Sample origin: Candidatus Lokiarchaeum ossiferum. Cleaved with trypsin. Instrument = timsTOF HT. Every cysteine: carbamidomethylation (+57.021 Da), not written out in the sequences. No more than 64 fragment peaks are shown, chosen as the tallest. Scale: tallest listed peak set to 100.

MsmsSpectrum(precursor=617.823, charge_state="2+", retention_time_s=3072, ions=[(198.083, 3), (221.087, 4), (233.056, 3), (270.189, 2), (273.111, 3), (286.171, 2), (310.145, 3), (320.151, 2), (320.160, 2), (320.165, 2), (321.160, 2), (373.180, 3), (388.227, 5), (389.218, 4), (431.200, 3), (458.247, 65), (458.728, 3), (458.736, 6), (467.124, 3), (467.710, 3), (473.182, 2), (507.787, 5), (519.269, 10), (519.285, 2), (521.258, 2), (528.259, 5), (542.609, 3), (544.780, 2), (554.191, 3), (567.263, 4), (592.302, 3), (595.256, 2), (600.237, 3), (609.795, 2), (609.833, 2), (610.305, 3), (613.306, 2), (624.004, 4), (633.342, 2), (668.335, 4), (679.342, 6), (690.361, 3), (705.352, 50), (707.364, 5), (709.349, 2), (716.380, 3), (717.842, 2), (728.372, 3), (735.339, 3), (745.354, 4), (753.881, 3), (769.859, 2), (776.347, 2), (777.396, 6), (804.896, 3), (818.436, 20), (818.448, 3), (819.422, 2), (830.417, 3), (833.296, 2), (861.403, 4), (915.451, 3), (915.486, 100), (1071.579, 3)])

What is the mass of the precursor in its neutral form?
A neutral mass of 1233.631 Da follows from (m/z − 1.00728) × 2.

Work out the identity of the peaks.
b3 (320.160), y3 (388.227), y7^2 (458.247), y8^2 (507.787), y4 (519.269), y5 (705.352), b6 (716.380), y6 (818.436), y7 (915.486), y9 (1071.579)

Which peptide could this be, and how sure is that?
YGVPLWMVNR, 0.99

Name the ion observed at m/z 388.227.
That's y3 at m/z 388.227, in other words the last 3 residues (VNR), charge 1+.